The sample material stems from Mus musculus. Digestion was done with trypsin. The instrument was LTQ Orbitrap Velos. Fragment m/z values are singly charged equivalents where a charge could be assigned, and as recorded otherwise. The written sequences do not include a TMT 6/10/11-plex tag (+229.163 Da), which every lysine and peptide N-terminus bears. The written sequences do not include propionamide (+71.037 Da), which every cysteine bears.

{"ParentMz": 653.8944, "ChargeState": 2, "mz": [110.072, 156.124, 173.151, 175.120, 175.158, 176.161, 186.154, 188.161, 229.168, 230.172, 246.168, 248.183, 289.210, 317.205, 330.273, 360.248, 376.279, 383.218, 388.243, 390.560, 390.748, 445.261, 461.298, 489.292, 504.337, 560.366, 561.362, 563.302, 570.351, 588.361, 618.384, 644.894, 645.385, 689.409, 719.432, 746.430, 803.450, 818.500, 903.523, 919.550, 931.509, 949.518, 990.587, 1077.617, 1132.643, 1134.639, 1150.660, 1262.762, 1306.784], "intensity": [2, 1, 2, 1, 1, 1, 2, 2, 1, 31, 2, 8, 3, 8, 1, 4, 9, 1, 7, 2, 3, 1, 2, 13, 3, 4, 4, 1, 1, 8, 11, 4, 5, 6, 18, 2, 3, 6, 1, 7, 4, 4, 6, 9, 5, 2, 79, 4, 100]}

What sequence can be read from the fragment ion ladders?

The uncharged mass of the precursor at m/z 653.8944 (2+) is 1305.774 Da.

Reading the y ions from the C-terminus, with water plus a proton (19.018) as the start:
y1 376.279: +357.261 = K(+229.16)
y2 504.337: +128.058 = Q
y3 561.362: +57.025 = G
y4 618.384: +57.022 = G
y5 719.432: +101.048 = T
y6 818.500: +99.068 = V
y7 919.550: +101.050 = T
y8 990.587: +71.037 = A
What is left from the last y ion to MH+: 316.19 = S with the terminal +229.16

Stepping through the b ions from the N-terminus, beginning from a proton (1.007):
b1 317.205: +316.198 = S with the terminal +229.16
b2 388.243: +71.038 = A
b3 489.292: +101.049 = T
b4 588.361: +99.069 = V
b5 689.409: +101.048 = T
b6 746.430: +57.021 = G
b7 803.450: +57.020 = G
b8 931.509: +128.059 = Q
Difference between MH+ less water and the last b ion: 357.26 = K(+229.16)

So the match is SATVTGGQK, and its mass works out to 1305.766 Da.

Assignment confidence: 0.90
Peaks accounted for: 376.279 [y1], 504.337 [y2], 561.362 [y3], 618.384 [y4], 719.432 [y5], 818.500 [y6], 919.550 [y7], 990.587 [y8], 317.205 [b1], 388.243 [b2], 489.292 [b3], 588.361 [b4], 689.409 [b5], 746.430 [b6], 803.450 [b7], 931.509 [b8], 570.351 [b4-H2O], 289.210 [a1], 360.248 [a2], 461.298 [a3], 560.366 [a4], 903.523 [a8], 644.894 [p-H2O^2], 645.385 [p-NH3^2], 1306.784 [p], 230.172 [whole tag]